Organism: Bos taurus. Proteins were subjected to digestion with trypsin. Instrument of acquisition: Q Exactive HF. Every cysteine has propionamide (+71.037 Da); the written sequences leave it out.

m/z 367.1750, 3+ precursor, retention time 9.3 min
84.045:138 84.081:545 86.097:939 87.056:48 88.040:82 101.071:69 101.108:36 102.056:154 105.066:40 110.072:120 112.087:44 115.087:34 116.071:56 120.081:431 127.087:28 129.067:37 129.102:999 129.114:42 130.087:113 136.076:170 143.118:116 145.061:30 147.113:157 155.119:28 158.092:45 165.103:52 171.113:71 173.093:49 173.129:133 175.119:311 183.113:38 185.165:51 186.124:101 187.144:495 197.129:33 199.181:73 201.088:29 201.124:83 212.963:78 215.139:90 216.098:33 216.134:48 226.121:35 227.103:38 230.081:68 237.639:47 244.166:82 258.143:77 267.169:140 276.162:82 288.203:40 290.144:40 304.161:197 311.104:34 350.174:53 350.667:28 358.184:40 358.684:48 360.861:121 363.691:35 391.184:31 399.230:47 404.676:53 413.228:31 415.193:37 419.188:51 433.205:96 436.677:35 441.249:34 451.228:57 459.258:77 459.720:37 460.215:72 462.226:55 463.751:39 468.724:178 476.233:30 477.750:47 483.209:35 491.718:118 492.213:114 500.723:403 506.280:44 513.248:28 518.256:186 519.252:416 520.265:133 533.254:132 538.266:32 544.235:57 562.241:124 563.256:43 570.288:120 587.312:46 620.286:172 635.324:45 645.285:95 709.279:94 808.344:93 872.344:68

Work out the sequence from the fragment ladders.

Precursor m/z 367.1750 at 3+ works out to 1098.503 Da neutral mass.

y fragments, read from the C-terminus, starting with one water and one proton (19.018):
y1 175.119: +156.101 = R
y2 304.161: +129.042 = E
y3 433.205: +129.044 = E
y4 562.241: +129.036 = E
y5 709.279: +147.038 = M(+15.99)
y6 872.344: +163.065 = Y
Gap from the last y ion to MH+: 227.17 = a gap that may be K + V (this step gives no order)

What the steps support is <gap 227.17>YM[Oxidation]EEER; they leave the rest open.

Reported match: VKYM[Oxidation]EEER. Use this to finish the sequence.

VK weighs 227.163, for the gap of 227.17.
Calculated mass 1098.502 Da; observed 1098.503 Da.

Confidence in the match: secure, 99%
Assigned peaks: y1 = 175.119, y2 = 304.161, y3 = 433.205, y4 = 562.241, y5 = 709.279, y6 = 872.344, y6^2 = 436.677, y7^2 = 500.723, b4 = 538.266, y1-NH3 = 158.092, y3-H2O = 415.193, y4-H2O = 544.235, y5-CH4SO = 645.285, y6-CH4SO = 808.344, y6-CH4SO^2 = 404.676, y7-CH4SO^2 = 468.724, y7-H2O^2 = 491.718, y7-NH3^2 = 492.213, b4-H2O = 520.265, immonium E-H2O = 84.045, immonium K-NH3 = 84.081, immonium K = 101.108, immonium E = 102.056, immonium R-NH3 = 112.087, immonium R = 129.114, immonium Y = 136.076